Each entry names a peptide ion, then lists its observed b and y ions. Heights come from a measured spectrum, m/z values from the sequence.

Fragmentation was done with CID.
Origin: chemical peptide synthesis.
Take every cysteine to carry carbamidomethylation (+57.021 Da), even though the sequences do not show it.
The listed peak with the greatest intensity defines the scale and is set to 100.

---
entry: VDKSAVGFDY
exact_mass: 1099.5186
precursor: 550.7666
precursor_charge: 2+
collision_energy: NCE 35
mz: [182.081, 215.103, 251.137, 297.108, 343.198, 402.716, 430.230, 444.177, 460.230, 501.198, 600.266, 657.357, 671.304, 758.336, 804.425, 886.430, 919.452, 1001.457]
intensity: [15, 7, 7, 53, 3, 1, 3, 6, 35, 59, 100, 9, 3, 12, 54, 23, 39, 7]
ion: ["y1", "b2", "b5^2+", "y2", "b3", "b8^2+", "b4", "y3", "b9^2+", "y4", "y5", "b7", "y6", "y7", "b8", "y8", "b9", "y9"]

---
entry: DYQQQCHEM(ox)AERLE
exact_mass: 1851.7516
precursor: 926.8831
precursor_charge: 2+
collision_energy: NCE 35
mz: [279.098, 407.156, 417.246, 535.215, 546.288, 595.750, 617.325, 618.724, 654.243, 659.779, 663.273, 723.809, 764.361, 787.838, 796.814, 823.304, 853.357, 869.370, 893.403, 960.363, 1030.462, 1089.405, 1190.493, 1236.441, 1307.478, 1318.551, 1436.521, 1446.610]
intensity: [2, 6, 27, 8, 17, 2, 27, 8, 2, 2, 10, 8, 44, 27, 82, 10, 92, 100, 28, 20, 33, 33, 32, 16, 10, 17, 22, 9]
ion: ["b2", "b3", "y3", "b4", "y4", "y9^2+", "y5", "b9^2+", "b10^2+", "y10^2+", "b5", "y11^2+", "y6", "y12^2+", "b12^2+", "b6", "b13^2+", "y13^2+", "y7", "b7", "y8", "b8", "y9", "b9", "b10", "y10", "b11", "y11"]

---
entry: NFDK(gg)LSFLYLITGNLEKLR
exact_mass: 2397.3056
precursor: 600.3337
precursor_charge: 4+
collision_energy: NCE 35
mz: [262.119, 288.203, 329.716, 348.545, 366.687, 377.146, 386.737, 416.298, 483.738, 527.312, 545.341, 556.322, 619.283, 621.811, 658.425, 678.353, 704.377, 716.930, 732.367, 734.895, 772.468, 790.464, 819.400, 829.489, 833.980, 870.951, 890.522, 930.537, 966.468, 1043.621, 1079.552, 1112.604, 1242.615, 1355.699]
intensity: [13, 2, 2, 4, 2, 3, 6, 100, 7, 40, 6, 5, 7, 26, 5, 28, 3, 45, 19, 22, 3, 21, 17, 5, 19, 1, 5, 5, 22, 1, 16, 1, 7, 2]
ion: ["b2", "y2", "y5^2+", "y9^3+", "b5^2+", "b3", "y6^2+", "y3", "b7^2+", "y13^3+", "y4", "y14^3+", "b4", "b9^2+", "y5", "b10^2+", "b17^3+", "y12^2+", "b5", "b11^2+", "y6", "y13^2+", "b6", "y7", "y14^2+", "b14^2+", "y15^2+", "y8", "b7", "y9", "b8", "b18^2+", "b9", "b10"]

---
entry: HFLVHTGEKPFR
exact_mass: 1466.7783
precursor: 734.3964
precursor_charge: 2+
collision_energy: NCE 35
mz: [285.135, 322.187, 367.203, 368.200, 396.711, 398.219, 417.727, 419.240, 461.233, 486.257, 497.287, 525.280, 535.791, 547.335, 573.806, 592.333, 634.346, 647.341, 665.867, 676.378, 834.447, 921.458, 971.506, 1049.553, 1070.574, 1183.658, 1293.674, 1330.727]
intensity: [56, 7, 2, 2, 6, 100, 4, 24, 7, 9, 50, 6, 13, 72, 7, 26, 33, 7, 52, 15, 44, 41, 98, 17, 63, 74, 11, 6]
ion: ["b2", "y2", "y6^2+", "b6^2+", "b7^2+", "b3", "y7^2+", "y3", "b8^2+", "y8^2+", "b4", "b9^2+", "y9^2+", "y4", "b10^2+", "y10^2+", "b5", "b11^2+", "y11^2+", "y5", "y7", "b8", "y8", "b9", "y9", "y10", "b11", "y11"]

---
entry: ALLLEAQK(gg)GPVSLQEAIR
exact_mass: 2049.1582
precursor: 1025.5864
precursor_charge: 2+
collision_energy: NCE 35
mz: [298.213, 359.240, 411.297, 488.283, 540.339, 611.376, 616.341, 617.861, 656.373, 720.402, 729.425, 739.435, 755.920, 781.949, 816.457, 820.442, 846.470, 876.984, 915.526, 933.526, 938.531, 981.573, 990.068, 1012.579, 1038.594, 1069.600, 1234.715, 1311.738, 1321.747, 1434.832, 1439.797, 1510.834, 1562.890, 1639.876, 1691.933, 1762.970, 1876.054]
intensity: [1, 4, 3, 5, 6, 8, 10, 3, 3, 1, 12, 8, 14, 1, 40, 6, 1, 8, 2, 8, 1, 34, 2, 25, 17, 100, 12, 23, 3, 4, 11, 12, 3, 4, 3, 2, 5]
ion: ["b3", "y3", "b4", "y4", "b5", "b6", "y5", "b11^2+", "y11^2+", "y12^2+", "y6", "b7", "y13^2+", "b14^2+", "y7", "y14^2+", "b15^2+", "y15^2+", "y8", "y16^2+", "b17^2+", "b8", "y17^2+", "y9", "b9", "y10", "b11", "y11", "b12", "b13", "y12", "y13", "b14", "y14", "b15", "b16", "b17"]

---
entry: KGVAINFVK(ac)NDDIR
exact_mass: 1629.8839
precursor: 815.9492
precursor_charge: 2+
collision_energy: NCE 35
mz: [285.192, 288.203, 356.229, 403.230, 415.250, 451.241, 469.313, 500.303, 518.257, 524.775, 557.324, 581.796, 583.356, 614.838, 632.300, 638.338, 672.351, 673.857, 723.391, 728.893, 730.425, 751.902, 802.405, 829.493, 901.474, 999.599, 1048.542, 1113.641, 1162.585, 1228.668, 1275.669, 1343.695, 1346.706, 1445.775, 1456.779, 1502.796]
intensity: [3, 48, 3, 11, 3, 3, 22, 1, 6, 2, 4, 2, 7, 6, 17, 4, 1, 4, 3, 4, 10, 3, 31, 9, 29, 9, 32, 6, 65, 19, 21, 100, 16, 2, 10, 10]
ion: ["b3", "y2", "b4", "y3", "b8^2+", "y7^2+", "b5", "b9^2+", "y4", "y8^2+", "b10^2+", "y9^2+", "b6", "b11^2+", "y5", "y10^2+", "b12^2+", "y11^2+", "y12^2+", "b13^2+", "b7", "y13^2+", "y6", "b8", "y7", "b9", "y8", "b10", "y9", "b11", "y10", "b12", "y11", "y12", "b13", "y13"]

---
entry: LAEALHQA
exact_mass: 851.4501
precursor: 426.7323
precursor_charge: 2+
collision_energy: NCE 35
mz: [185.128, 218.114, 314.171, 334.672, 355.172, 370.190, 382.208, 385.208, 468.257, 498.292, 539.294, 635.351, 668.336, 739.373]
intensity: [45, 2, 14, 7, 21, 2, 12, 15, 23, 9, 31, 5, 100, 13]
ion: ["b2", "y2", "b3", "y6^2+", "y3", "y7^2+", "b7^2+", "b4", "y4", "b5", "y5", "b6", "y6", "y7"]

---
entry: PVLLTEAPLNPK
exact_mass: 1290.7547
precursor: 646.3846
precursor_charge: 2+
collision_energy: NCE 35
mz: [197.128, 244.166, 310.213, 358.208, 384.716, 423.297, 435.240, 471.293, 491.782, 524.344, 548.324, 568.345, 597.858, 639.382, 653.387, 724.424, 768.425, 821.477, 869.473, 934.561, 982.557, 1048.604, 1095.641, 1145.656, 1194.709]
intensity: [11, 11, 37, 7, 1, 25, 2, 3, 1, 18, 5, 61, 6, 17, 10, 28, 55, 4, 100, 6, 42, 21, 45, 1, 2]
ion: ["b2", "y2", "b3", "y3", "y7^2+", "b4", "y8^2+", "y4", "y9^2+", "b5", "y10^2+", "y5", "y11^2+", "y6", "b6", "b7", "y7", "b8", "y8", "b9", "y9", "b10", "y10", "b11", "y11"]

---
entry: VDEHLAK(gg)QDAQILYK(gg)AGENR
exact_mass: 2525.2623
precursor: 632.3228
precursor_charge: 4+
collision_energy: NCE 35
mz: [215.103, 273.635, 289.162, 297.648, 355.521, 394.704, 407.867, 418.204, 435.902, 450.553, 454.235, 459.581, 475.226, 476.236, 481.204, 488.248, 518.265, 525.942, 532.778, 540.609, 546.263, 575.778, 580.297, 589.320, 594.288, 611.297, 621.322, 645.001, 653.349, 661.009, 665.325, 675.326, 682.696, 684.688, 688.868, 703.696, 728.382, 731.868, 746.381, 771.396, 784.724, 788.401, 809.739, 810.410, 869.942, 907.463, 931.479, 951.464, 966.998, 991.010, 1035.522, 1055.040, 1064.548, 1150.549, 1177.632, 1221.586]
intensity: [3, 2, 15, 1, 2, 17, 2, 9, 3, 2, 19, 2, 80, 48, 5, 2, 20, 3, 12, 2, 100, 22, 4, 24, 24, 17, 17, 15, 10, 8, 22, 33, 12, 8, 33, 6, 6, 46, 38, 26, 4, 68, 25, 38, 27, 6, 3, 16, 3, 4, 2, 1, 6, 2, 1, 1]
ion: ["b2", "y5^2+", "y2", "b5^2+", "y8^3+", "y6^2+", "b10^3+", "y3", "y10^3+", "b11^3+", "b7^2+", "y11^3+", "y4", "y7^2+", "b4", "b12^3+", "b8^2+", "b13^3+", "y8^2+", "y13^3+", "y5", "b9^2+", "b14^3+", "y9^2+", "b5", "b10^2+", "y14^3+", "y15^3+", "y10^2+", "b15^3+", "b6", "b11^2+", "y16^3+", "b16^3+", "y11^2+", "b17^3+", "y17^3+", "b12^2+", "y12^2+", "y18^3+", "b19^3+", "y6", "y19^3+", "y13^2+", "b14^2+", "b7", "y14^2+", "y7", "y15^2+", "b15^2+", "b8", "b17^2+", "y8", "b9", "y9", "b10"]

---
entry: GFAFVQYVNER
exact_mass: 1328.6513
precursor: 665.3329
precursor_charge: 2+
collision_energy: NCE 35
mz: [205.097, 276.134, 304.162, 404.701, 418.204, 423.203, 454.235, 517.273, 522.271, 527.769, 563.288, 636.822, 650.330, 680.336, 808.395, 813.393, 907.463, 912.461, 1026.504, 1054.532, 1125.569, 1155.547]
intensity: [6, 22, 8, 3, 45, 33, 3, 36, 45, 42, 23, 8, 23, 65, 100, 17, 55, 28, 4, 74, 6, 4]
ion: ["b2", "b3", "y2", "y6^2+", "y3", "b4", "y7^2+", "y4", "b5", "y8^2+", "y9^2+", "y10^2+", "b6", "y5", "y6", "b7", "y7", "b8", "b9", "y8", "y9", "b10"]

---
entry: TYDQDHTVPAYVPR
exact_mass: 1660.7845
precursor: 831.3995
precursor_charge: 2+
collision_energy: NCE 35
mz: [272.172, 371.240, 380.145, 520.288, 534.303, 564.751, 605.341, 623.231, 641.831, 695.817, 699.344, 702.393, 760.290, 780.876, 801.462, 861.337, 902.509, 960.406, 1039.568, 1128.496, 1154.595, 1291.559, 1390.627]
intensity: [3, 3, 2, 3, 3, 1, 3, 4, 6, 2, 16, 100, 9, 3, 21, 12, 21, 34, 17, 1, 6, 5, 7]
ion: ["y2", "y3", "b3", "y9^2+", "y4", "b10^2+", "y5", "b5", "y11^2+", "b12^2+", "y12^2+", "y6", "b6", "y13^2+", "y7", "b7", "y8", "b8", "y9", "b10", "y10", "b11", "b12"]